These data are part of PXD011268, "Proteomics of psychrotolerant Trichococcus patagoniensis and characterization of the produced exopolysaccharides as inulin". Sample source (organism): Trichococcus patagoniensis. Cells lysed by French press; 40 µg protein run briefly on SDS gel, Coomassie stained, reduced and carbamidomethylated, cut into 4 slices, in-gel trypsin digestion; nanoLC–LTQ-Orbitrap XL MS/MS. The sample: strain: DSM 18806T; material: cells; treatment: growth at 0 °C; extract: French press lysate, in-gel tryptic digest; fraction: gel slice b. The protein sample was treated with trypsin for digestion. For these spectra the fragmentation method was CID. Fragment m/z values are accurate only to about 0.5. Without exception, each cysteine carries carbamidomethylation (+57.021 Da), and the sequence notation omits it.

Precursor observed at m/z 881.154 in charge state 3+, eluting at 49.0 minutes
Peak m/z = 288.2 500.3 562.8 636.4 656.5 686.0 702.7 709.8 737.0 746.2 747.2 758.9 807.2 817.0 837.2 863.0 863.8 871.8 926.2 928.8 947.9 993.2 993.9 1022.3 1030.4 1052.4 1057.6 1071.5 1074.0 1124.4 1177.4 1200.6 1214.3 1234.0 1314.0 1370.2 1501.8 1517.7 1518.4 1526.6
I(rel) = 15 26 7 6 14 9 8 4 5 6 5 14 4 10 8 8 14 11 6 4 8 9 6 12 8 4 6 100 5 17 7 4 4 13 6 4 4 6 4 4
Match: GHIVQVIGPVVDVGFPLEEGVPDIR
Est. probability: 90%
Modified residues: none
Formula: C121H193N31O35
Theoretical neutral mass: 2640.4275 Da
Share of listed intensity explained: 59%
Cleavages seen: 9 of 24
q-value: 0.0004
Source protein: ATP synthase subunit beta (atpD, A0A2T5IN88)
Residues: 4-28
Organism: Trichococcus patagoniensis
Measured neutral mass: 2640.440 Da
Residues whose order the peaks leave open: G1-I7, G8-V13, P16-E19, P22-D23
Interpreted peaks: 288.2 = y2, 500.3 = y4, 562.8 = y10++, 636.4 = y11++, 656.5 = y6, 686.0 = b14++, 947.9 = y18++, 993.9 = b19++, 1022.3 = b20++, 1071.5 = b21++, 1124.4 = y10, 1234.0 = b24++, 1314.0 = b13, 1517.7 = b15